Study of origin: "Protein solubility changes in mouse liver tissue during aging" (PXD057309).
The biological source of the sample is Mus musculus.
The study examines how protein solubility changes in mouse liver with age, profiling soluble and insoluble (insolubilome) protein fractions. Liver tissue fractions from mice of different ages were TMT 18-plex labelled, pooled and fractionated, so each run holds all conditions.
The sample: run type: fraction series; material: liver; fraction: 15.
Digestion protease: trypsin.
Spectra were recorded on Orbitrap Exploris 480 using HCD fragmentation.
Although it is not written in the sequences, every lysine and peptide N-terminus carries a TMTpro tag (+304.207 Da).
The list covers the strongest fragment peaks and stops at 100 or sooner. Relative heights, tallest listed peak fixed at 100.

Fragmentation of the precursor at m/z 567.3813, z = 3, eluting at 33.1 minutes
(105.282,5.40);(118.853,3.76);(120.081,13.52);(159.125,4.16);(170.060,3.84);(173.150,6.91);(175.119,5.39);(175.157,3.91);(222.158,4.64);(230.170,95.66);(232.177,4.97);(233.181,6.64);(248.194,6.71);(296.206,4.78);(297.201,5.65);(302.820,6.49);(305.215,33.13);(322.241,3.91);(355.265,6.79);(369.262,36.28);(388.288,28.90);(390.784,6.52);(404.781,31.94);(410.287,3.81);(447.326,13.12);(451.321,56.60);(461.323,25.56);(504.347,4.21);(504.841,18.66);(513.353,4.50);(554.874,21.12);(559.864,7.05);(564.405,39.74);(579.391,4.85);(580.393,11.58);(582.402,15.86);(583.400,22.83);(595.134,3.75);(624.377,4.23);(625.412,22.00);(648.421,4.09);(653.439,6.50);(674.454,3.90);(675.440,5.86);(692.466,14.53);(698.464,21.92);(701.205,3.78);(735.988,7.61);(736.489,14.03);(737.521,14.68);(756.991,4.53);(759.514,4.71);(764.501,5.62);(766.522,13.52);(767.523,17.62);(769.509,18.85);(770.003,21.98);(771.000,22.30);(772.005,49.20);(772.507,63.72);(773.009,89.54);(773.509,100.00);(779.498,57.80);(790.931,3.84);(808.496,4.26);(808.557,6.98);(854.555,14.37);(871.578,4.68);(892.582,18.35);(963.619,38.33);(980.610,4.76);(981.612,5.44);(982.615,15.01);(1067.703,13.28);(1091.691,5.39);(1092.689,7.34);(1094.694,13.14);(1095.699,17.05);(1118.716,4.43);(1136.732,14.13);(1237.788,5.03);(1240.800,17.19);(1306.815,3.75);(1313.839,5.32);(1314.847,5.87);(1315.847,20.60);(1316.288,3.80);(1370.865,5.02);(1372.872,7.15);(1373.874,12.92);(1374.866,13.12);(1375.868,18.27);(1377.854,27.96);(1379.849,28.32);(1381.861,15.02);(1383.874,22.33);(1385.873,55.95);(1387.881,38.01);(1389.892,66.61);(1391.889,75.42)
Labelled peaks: y1 = 451.321, y2 = 564.405, y3 = 692.466, y4 = 779.498, y5 = 892.582, y6 = 963.619, b1 = 737.521, b1++ = 369.262, b2 = 808.557, b2++ = 404.781, b3++ = 461.323, b4++ = 504.841, b5 = 1136.732, b6++ = 625.412, y3-H2O = 674.454, y3-NH3 = 675.440, b5-H2O = 1118.716, b5-H2O++ = 559.864, cleaved tag = 305.215
Peptide matches:
1. KALSQLK (prob. 0.99)
Mods: only the fixed ones
Formula: C59[13C]21H141N13[15N]6O19
Theoretical neutral mass: 1699.1178 Da
Explained intensity: 25%
Backbone bonds with an ion: 6 of 6
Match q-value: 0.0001
Protein match: Glycerate kinase (Glyctk, Q8QZY2)
Position in protein: 217-223